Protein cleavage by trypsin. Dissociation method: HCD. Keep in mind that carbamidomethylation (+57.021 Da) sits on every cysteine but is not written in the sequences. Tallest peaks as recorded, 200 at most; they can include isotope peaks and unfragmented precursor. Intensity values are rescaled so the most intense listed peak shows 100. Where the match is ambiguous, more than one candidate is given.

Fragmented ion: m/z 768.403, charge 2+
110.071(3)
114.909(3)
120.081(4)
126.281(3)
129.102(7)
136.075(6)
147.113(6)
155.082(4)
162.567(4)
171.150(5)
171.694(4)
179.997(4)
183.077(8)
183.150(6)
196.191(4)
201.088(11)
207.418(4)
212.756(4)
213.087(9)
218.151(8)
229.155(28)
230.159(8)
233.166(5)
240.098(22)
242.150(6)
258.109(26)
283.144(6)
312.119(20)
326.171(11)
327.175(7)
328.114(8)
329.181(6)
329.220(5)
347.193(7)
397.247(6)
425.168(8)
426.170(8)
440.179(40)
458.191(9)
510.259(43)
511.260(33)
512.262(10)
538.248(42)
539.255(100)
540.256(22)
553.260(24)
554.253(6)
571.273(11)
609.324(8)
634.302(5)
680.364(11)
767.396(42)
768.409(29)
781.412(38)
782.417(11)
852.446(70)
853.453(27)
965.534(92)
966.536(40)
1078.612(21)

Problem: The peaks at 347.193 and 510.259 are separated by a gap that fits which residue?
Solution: Gap 163.066: tyrosine (Y), residue mass 163.063.

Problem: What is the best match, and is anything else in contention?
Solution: EAEQILATAVYQ[Deamidated]AK
Estimated probability: 99%

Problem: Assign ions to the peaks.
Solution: 129.102 y1-H2O, 136.075 Imm-Y, 147.113 y1, 183.077 b2-H2O, 201.088 b2, 218.151 y2, 240.098 internal-EQ-H2O, 242.150 internal-QI, 258.109 internal-EQ, 312.119 b3-H2O, 329.181 y3-H2O, 347.193 y3, 440.179 b4-H2O, 458.191 b4, 510.259 y4, 553.260 b5-H2O, 554.253 b5-NH3, 571.273 b5, 609.324 y5, 680.364 y6, 768.409 parent++, 781.412 y7, 782.417 y7 isotope, 852.446 y8, 853.453 y8 isotope, 965.534 y9, 966.536 y9 isotope, 1078.612 y10

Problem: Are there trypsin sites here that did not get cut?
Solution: No missed cleavages.